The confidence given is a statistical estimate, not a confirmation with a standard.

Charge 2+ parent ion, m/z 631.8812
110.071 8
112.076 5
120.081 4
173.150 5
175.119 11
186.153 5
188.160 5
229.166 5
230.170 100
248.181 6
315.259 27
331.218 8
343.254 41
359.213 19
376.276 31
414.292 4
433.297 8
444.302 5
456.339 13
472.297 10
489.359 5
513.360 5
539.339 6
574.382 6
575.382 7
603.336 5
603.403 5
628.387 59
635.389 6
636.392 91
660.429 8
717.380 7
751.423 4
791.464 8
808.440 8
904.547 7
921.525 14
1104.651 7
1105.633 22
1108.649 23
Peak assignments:
  230.17 tag ion
  331.22 a1
  359.21 b1
  376.28 y1
  433.30 y2
  444.30 a2
  472.30 b2
  603.34 b3
  603.40 y4
  660.43 y5
  717.38 b5
  791.46 y6
  904.55 y7
Putative IDs: {"[TMT6plex]-ELMGGIGK[TMT6plex]": "99%"}
Molecular formula: C50[13C]8H101N11[15N]2O15S; Calculated monoisotopic mass: 1261.7470 Da; Intensity explained: 36%; Species: Rattus norvegicus; Residues whose order the peaks leave open: none

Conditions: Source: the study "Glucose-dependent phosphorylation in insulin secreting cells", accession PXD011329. The specimen is from Rattus norvegicus. Experimental condition: strain: INS-1E; material: cell lysate; medium: Krebs-Ringer bicarbonate HEPES buffer; multiplexed conditions: high glucose 16.7 mM and low glucose 2.5 mM at 5, 30 and 60 min. The digest was prepared with trypsin. MS instrument: LTQ Orbitrap Elite.